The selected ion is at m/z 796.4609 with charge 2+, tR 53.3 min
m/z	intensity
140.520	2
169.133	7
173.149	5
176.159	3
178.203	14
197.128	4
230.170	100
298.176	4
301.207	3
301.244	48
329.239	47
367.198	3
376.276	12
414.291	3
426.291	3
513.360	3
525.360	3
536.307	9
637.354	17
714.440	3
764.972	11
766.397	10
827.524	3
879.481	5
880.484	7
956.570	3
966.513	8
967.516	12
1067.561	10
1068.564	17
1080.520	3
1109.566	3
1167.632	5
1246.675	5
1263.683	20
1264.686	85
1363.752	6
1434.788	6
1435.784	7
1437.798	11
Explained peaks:
* 376.28 = y(1)+
* 536.31 = y(2)+
* 637.35 = y(3)+
* 766.40 = y(4)+
* 879.48 = y(5)+
* 966.51 = y(6)+
* 1067.56 = y(7)+
* 1263.68 = y(9)+
* 329.24 = b(1)+
* 426.29 = b(2)+
* 525.36 = b(3)+
* 301.24 = a(1)+
* 298.18 = int. PVT
* 230.17 = tag ion
Peptide matches:
1) [TMT6plex]-VPVTSLETC[Carbamidomethyl]K[TMT6plex] (prob. 99%)
Mods: a TMT 6/10/11-plex tag on the N-terminus, carbamidomethylation on C9 and a TMT 6/10/11-plex tag on K10
Chemical formula: C64[13C]8H124N14[15N]2O21S
Calculated monoisotopic mass: 1590.9057 Da
Precursor error: +1.0 ppm
Share of listed intensity explained: 56%
Bonds covered: 9 of 9
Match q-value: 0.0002
Stretches of unproven order: none

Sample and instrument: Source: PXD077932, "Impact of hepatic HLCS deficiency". The sample material stems from Mus musculus. Conditions of this sample: run type: fraction series; material: liver; genotype: Hlcs floxed; time: 24 h fasted; tmt mix: eGFP-injected control and iCre-injected Hlcs liver knockout; fraction: 7. Proteins were cut into peptides with trypsin. The instrument was Orbitrap Fusion Lumos, and the fragmentation method was HCD.